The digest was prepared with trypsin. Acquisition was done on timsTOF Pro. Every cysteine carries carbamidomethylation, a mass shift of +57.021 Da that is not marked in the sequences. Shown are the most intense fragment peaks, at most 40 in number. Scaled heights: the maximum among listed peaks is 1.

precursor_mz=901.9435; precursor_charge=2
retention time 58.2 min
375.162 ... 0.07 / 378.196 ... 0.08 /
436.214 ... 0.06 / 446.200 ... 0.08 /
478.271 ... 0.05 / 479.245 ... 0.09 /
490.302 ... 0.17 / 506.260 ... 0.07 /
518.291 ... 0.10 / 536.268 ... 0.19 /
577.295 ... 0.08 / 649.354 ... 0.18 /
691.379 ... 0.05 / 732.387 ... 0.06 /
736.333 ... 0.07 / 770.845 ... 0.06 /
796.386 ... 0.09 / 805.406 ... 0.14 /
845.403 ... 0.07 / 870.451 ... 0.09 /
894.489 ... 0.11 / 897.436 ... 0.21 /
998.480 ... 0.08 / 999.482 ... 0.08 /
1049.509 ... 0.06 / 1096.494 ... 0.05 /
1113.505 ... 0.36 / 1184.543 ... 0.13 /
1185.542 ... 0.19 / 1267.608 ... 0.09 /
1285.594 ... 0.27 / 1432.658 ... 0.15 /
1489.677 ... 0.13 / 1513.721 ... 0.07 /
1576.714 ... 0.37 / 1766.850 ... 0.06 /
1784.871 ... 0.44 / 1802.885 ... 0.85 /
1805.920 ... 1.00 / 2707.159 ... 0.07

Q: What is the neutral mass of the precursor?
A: The expression (m/z − 1.00728) × 2 evaluates to 1801.872 Da.

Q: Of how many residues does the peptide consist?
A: It has 18 residues.

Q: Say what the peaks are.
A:
378.196  y4
479.245  y5 +T
536.268  y6 +G
649.354  y7 +L
796.386  y8 +M[Oxidation]
897.436  y9 +T
998.480  y10 +T
1113.505  y11 +D
1184.543  y12 +A
1285.594  y13 +T
1432.658  y14 +F
1489.677  y15 +G
1576.714  y16 +S
845.403  y17^2 +L
518.291  b5
805.406  b8 +TAD
1267.608  b12
732.387  y8-CH4SO
1049.509  y11-CH4SO
736.333  y15-H2O^2
490.302  a5
1802.885  parent
999.482  y10 iso1
1185.542  y12 iso1

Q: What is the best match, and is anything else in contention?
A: LLSGFTADTTM[Oxidation]LGTSSGK 0.99

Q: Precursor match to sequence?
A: m/z (calc) = 901.9457; error = -2.4 ppm.

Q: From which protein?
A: Alpha-2-macroglobulin-like isoform X4 (LOC109103357, A0A9Q9X523, Cyprinus carpio), residues 1358 to 1375 (shared; other genes: 13).